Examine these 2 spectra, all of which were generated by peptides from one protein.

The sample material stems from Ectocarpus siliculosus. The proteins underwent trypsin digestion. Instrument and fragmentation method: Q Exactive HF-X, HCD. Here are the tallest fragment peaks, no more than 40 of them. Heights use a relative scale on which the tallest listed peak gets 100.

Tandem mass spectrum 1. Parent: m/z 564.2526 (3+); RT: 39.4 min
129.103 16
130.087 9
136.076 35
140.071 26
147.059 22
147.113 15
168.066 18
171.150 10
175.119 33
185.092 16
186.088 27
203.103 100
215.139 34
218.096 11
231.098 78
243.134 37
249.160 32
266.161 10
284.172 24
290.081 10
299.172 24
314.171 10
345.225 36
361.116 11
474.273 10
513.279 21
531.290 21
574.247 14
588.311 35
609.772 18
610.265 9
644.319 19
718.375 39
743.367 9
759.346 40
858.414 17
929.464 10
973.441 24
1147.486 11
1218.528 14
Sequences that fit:
1) TELEAC[Propionamide]DVDMTQHK [90%]
Matched peaks: 129.103 (y1-H2O); 130.087 (y1-NH3); 147.113 (y1); 203.103 (a2); 215.139 (internal EL-CO); 231.098 (b2); 243.134 (internal EL); 266.161 (y2-H2O); 284.172 (y2); 290.081 (internal C[Propionamide]D); 314.171 (internal LEA); 361.116 (internal AC[Propionamide]D); 513.279 (y4); 574.247 (y9 2+); 609.772 (y10 2+); 644.319 (y5); 759.346 (y6); 858.414 (y7); 973.441 (y8); 1147.486 (y9); 1218.528 (y10)

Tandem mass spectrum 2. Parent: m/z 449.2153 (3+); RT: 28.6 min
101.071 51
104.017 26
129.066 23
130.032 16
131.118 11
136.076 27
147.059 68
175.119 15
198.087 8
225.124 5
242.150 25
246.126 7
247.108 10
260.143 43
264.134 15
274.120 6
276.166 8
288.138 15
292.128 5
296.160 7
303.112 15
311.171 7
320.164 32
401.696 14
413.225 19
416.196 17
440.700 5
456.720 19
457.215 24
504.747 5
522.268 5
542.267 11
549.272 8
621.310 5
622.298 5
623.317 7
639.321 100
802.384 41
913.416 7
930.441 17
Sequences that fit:
1) GAC[Propionamide]LQYPEHTR [90%]
Matched peaks: 101.071 (a2); 129.066 (b2); 136.076 (immonium Y); 175.119 (y1); 242.150 (internal LQ); 260.143 (internal C[Propionamide]L-CO); 264.134 (internal QY-CO); 276.166 (y2); 288.138 (internal C[Propionamide]L); 292.128 (internal QY); 303.112 (b3); 320.164 (y5 2+); 401.696 (y6 2+); 413.225 (y3); 416.196 (b4); 456.720 (y7-H2O 2+); 457.215 (y7-NH3 2+); 522.268 (y8 2+); 542.267 (y4); 621.310 (y5-H2O); 622.298 (y5-NH3); 639.321 (y5); 802.384 (y6); 913.416 (y7-NH3); 930.441 (y7)

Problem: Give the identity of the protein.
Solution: glycerophosphodiester phosphodiesterase (Esi_0132_0008, D8LEK2).

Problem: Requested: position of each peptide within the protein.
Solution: TELEACDVDMTQHK (54-67), GACLQYPEHTR (74-84).

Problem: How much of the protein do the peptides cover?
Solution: Of 416 residues, they cover 25 (6%).